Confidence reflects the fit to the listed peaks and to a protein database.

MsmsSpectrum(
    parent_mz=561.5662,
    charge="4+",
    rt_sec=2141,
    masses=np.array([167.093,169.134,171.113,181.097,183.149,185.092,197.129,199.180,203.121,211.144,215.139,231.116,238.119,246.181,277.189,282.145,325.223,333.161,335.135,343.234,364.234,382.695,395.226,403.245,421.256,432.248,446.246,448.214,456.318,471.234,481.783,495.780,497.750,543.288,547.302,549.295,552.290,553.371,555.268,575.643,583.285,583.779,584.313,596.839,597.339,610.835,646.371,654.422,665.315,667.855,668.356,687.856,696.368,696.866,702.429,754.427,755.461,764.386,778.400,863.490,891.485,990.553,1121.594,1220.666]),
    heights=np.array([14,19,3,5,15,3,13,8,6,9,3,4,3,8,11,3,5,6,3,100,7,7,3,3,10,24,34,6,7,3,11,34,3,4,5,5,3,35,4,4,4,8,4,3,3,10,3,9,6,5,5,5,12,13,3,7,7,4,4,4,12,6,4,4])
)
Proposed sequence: (+57.02)-LLHYLGHVMVNGPTTPIPVK
Confidence: tentative
Also possible: LLH(+57.02)YLGHVMVNGPTTPIPVK (speculative)
From protein: Pyruvate carboxylase, mitochondrial (PC, P11498); Position in protein: 500-519; Protein's organism: Homo sapiens
Interpreted peaks, taking the likeliest candidate: internal-PV-28 at 169.134, b1 at 171.113, internal-PI-28 at 183.149, internal-PV at 197.129, internal-VM-28 at 203.121, internal-PI at 211.144, internal-VM at 231.116, y2 at 246.181, y5^2+ at 277.189, y3-18 at 325.223, y3 at 343.234, b3-18 at 403.245, b3 at 421.256, b7^2+ at 446.246, y4 at 456.318, internal-HYLG at 471.234, b8^2+ at 495.780, b9-18^2+ at 552.290, y5 at 553.371, b10^2+ at 610.835, y6 at 654.422, b11^2+ at 667.855, b11^2+ M+1 at 668.356, b12-17^2+ at 687.856, b12^2+ at 696.368, b12^2+ M+1 at 696.866, b6 at 754.427, y7 at 755.461, a7 at 863.490, b7 at 891.485, b8 at 990.553, b9 at 1121.594, b10 at 1220.666

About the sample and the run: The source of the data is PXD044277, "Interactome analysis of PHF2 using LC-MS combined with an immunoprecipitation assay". In terms of species, the sample is from Homo sapiens. Experimental condition: strain: HepG2; material: cells; genotype: overexpression of Flag/SBP-tagged PHF2; extract: streptavidin affinity pull-down; treatment: bait: Flag/SBP-PHF2. The protein sample was treated with trypsin for digestion. Instrument and fragmentation method: Q Exactive, HCD.